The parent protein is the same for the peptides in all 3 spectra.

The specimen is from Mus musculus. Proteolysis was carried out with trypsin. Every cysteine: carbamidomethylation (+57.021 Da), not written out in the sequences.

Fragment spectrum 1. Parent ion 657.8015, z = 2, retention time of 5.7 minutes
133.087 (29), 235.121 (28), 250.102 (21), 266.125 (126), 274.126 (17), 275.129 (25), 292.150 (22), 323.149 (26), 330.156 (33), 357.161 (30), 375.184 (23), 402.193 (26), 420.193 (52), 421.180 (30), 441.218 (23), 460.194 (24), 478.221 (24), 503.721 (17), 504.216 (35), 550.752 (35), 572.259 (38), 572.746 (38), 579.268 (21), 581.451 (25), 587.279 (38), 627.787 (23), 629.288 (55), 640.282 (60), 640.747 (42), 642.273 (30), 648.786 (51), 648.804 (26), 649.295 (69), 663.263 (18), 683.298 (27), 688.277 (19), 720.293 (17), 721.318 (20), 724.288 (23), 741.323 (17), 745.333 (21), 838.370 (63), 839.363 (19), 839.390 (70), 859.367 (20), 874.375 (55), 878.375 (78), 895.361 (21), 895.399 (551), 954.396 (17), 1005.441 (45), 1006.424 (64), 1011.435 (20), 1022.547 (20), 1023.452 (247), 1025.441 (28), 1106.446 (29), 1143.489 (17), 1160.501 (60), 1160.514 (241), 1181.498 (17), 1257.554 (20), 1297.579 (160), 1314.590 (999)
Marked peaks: y3 441.22 | y6 741.32 | y7 838.37 | y8 895.40 | y9 1023.45 | y10 1160.51 | y11 1257.55 | y11^2 629.29 | b4 420.19 | b9 874.38 | b10 1011.44 | y6-NH3 724.29 | y8-NH3 878.38 | y9-H2O 1005.44 | y9-NH3 1006.42 | y9-NH3^2 503.72 | y10-NH3 1143.49 | b3-H2O 274.13 | b5-NH3 460.19 | p-H2O^2 648.79 | p 1314.59 | int. HQ 266.13
Candidate sequences:
* GPHQGPGQDHER: 99%

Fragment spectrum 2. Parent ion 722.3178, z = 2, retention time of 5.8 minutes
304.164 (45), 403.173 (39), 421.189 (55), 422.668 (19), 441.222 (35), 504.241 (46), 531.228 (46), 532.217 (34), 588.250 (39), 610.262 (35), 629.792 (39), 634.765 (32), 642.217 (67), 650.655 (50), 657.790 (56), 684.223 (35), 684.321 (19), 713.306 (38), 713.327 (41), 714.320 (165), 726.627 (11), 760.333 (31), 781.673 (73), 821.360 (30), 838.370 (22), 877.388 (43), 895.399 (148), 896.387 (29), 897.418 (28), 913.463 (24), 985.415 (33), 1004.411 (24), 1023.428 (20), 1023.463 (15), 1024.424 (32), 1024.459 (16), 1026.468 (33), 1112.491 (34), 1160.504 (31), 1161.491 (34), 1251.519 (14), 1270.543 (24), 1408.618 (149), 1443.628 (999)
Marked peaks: y2 304.16 | y3 441.22 | y7 838.37 | y8 895.40 | y9 1023.46 | y10 1160.50 | y12^2 657.79 | b4 421.19 | b8 760.33 | y7-NH3 821.36 | y8-H2O 877.39 | b4-H2O 403.17 | b5-H2O 531.23 | b5-NH3 532.22 | b6-H2O 588.25 | b10-H2O 985.42 | b12-H2O 1251.52 | p-H2O^2 713.33 | p 1443.63 | y9 isotope 1024.46
Candidate sequences:
* EGPHQGPGQDHER: 99%

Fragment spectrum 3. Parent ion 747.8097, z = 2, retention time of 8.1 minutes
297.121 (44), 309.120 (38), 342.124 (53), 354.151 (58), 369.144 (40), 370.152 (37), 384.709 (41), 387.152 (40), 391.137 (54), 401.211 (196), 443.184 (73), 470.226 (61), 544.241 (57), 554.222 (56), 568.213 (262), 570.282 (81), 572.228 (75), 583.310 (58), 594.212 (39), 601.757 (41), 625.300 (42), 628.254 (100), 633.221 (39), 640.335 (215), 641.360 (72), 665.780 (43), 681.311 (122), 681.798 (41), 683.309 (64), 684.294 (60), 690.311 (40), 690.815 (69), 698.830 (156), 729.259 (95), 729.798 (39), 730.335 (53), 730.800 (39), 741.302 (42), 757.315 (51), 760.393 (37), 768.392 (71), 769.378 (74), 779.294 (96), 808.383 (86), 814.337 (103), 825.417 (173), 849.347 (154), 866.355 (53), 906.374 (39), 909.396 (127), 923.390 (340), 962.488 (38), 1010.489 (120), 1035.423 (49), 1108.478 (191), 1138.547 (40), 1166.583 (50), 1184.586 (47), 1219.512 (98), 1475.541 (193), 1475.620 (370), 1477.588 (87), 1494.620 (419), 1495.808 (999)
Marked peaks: y3 401.21 | y4 568.21 | y8 923.39 | y10 1108.48 | b3 387.15 | b5 572.23 | b7 757.32 | b8 814.34 | y5-H3PO4 583.31 | y6-H3PO4 640.34 | y7-H3PO4 768.39 | y7-NH3 849.35 | y7-H3PO4^2 384.71 | y8-H3PO4 825.42 | y8-NH3 906.37 | y10-H3PO4 1010.49 | y11-H3PO4 1138.55 | y11-NH3 1219.51 | b3-H2O 369.14 | b5-H2O 554.22 | b9-H2O 909.40 | p-H3PO4^2 698.83 | p 1494.62
Candidate sequences:
* EEQGQGQGLS(ph)PER: 99%

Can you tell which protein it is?
Protamine-2 (Prm2, P07978).

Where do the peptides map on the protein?
EGPHQGPGQDHER (11-23), GPHQGPGQDHER (12-23), EEQGQGQGLSPER (24-36).

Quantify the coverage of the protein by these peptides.
A total of 26 of 107 residues (24%).